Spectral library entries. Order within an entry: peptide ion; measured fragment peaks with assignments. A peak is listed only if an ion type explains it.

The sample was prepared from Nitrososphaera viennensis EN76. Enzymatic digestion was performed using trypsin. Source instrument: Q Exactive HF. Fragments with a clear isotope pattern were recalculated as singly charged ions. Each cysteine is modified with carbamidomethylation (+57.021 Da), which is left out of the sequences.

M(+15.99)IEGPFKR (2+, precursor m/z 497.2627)
70.066 186 P immonium | 84.081 88 K-17 immonium | 86.097 388 L/I immonium | 102.055 55 E immonium
175.119 292 y1 | 197.129 85 b2-64 | 233.132 671 a2 | 261.127 130 b2
326.171 57 b3-64 | 547.335 113 y4 | 604.356 521 y5 | 715.388 77 y6-18
733.398 999 y6 | 846.479 115 y7 | 993.520 329 precursor
Confidence in the match: near certain, 99%

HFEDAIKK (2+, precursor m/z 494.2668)
84.081 453 K-17 immonium | 86.097 155 L/I immonium | 101.108 59 K immonium | 110.071 870 H immonium
129.102 954 y1-18 | 130.086 297 y1-17 | 147.113 476 y1 | 257.139 197 a2
275.208 232 y2 | 285.134 316 b2 | 316.114 59 int. EDA | 459.329 65 y4
463.180 93 int. FEDA | 529.204 138 b4 | 600.239 408 b5 | 685.330 161 a6
703.398 158 y6 | 713.325 321 b6 | 841.424 82 b7 | 850.467 238 y7
987.525 999 precursor
Confidence in the match: near certain, 99%

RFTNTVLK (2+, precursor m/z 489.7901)
72.081 999 V immonium | 74.061 153 T immonium | 84.081 338 K-17 immonium | 86.097 903 L/I immonium
120.081 156 F immonium | 129.102 740 y1-18 | 130.086 273 y1-17 | 147.113 747 y1
260.197 435 y2 | 519.266 120 b4 | 602.303 133 b5-18 | 620.314 682 b5
691.388 346 a6 | 719.384 789 b6 | 804.473 290 a7 | 832.468 303 b7
Confidence in the match: near certain, 99%

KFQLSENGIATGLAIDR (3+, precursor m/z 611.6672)
175.119 266 y1 | 403.229 221 y3 | 474.268 472 y4 | 587.351 164 y5
644.373 678 y6 | 745.420 540 y7 | 798.449 191 y8-18 | 816.456 999 y8
887.429 168 b8-17 | 904.453 937 b8
Confidence in the match: near certain, 99%